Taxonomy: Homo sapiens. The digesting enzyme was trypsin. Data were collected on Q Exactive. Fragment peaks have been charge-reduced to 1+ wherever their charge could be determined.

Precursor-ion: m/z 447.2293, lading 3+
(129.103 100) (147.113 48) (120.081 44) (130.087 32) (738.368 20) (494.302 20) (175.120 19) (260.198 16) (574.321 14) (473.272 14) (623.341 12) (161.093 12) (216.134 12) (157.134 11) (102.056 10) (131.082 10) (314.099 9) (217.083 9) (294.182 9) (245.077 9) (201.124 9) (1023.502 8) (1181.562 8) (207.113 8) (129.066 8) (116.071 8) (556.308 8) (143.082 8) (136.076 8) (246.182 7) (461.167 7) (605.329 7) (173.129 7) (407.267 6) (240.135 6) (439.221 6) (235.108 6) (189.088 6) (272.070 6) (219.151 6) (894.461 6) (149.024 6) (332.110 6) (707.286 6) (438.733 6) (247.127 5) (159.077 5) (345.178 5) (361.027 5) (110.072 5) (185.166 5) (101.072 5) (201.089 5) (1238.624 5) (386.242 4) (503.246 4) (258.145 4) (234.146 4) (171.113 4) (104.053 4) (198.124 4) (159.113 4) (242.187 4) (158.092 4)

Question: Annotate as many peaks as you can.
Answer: 147.113 y1; 260.198 y2; 407.267 y3; 494.302 y4; 623.341 y5; 738.368 y6; 894.461 y8; 1023.502 y9; 1238.624 y11; 189.088 b2; 503.246 b5; 129.103 y1-H2O; 130.087 y1-NH3; 242.187 y2-H2O; 605.329 y5-H2O; 439.221 y8-NH3^2+; 161.093 a2; 314.099 DES-H2O internal; 332.110 DES internal; 345.178 SKE internal; 102.056 imm(E); 120.081 imm(F)

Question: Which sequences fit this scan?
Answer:
#1 TSKEGVDESFIK | confident, 99%

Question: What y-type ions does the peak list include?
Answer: y1, y2, y3, y4, y5, y6, y8, y9 and y11.

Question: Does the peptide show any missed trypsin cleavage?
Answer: 1 (after K3).

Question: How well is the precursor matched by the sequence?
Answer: Calculated m/z 447.2295 implies an error of -0.5 ppm.